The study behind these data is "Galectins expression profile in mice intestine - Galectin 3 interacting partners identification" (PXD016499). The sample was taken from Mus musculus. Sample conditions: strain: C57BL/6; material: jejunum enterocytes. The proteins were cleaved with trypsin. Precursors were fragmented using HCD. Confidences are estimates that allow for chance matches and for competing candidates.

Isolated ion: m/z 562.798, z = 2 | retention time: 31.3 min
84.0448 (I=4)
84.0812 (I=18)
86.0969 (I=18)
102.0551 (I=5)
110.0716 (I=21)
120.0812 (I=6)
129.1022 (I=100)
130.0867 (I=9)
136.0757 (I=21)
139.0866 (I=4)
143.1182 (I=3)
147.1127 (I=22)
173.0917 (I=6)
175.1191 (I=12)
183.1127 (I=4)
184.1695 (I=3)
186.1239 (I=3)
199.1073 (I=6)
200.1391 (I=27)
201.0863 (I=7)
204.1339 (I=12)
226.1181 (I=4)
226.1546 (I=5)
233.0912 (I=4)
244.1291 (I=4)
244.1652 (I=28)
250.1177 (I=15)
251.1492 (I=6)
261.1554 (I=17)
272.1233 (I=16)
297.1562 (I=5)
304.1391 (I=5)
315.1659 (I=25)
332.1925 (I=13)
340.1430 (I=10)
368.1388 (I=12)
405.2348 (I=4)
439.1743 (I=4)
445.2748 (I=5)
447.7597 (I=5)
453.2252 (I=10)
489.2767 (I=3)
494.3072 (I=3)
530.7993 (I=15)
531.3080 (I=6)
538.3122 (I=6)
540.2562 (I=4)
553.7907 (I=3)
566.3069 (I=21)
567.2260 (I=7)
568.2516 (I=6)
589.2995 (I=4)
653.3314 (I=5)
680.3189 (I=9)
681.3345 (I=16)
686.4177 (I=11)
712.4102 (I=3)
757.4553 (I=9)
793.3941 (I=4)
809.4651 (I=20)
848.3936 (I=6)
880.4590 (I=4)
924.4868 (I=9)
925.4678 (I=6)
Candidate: [+26.0157]-M[+15.9949]GHAGAIIAGGK (confidence 80%)
Measured neutral mass: 1123.581 Da
Peak labels:
* 147.1127 = y1
* 204.1339 = y2
* 261.1554 = y3
* 332.1925 = y4
* 445.2748 = y5
* 686.4177 = y8
* 757.4553 = y9
* 447.7597 = y10++
* 368.1388 = b3
* 439.1743 = b4
* 680.3189 = b7
* 793.3941 = b8
* 129.1022 = y1-H2O
* 130.0867 = y1-NH3
* 186.1239 = y2-H2O
* 244.1291 = y3-NH3
* 315.1659 = y4-NH3
* 304.1391 = b3-CH4SO
* 340.1430 = a3
* 530.7993 = precursor-CH4SO++
* 553.7907 = precursor-H2O++
* 84.0812 = immonium K-NH3
* 86.0969 = immonium L/I
* 110.0716 = immonium H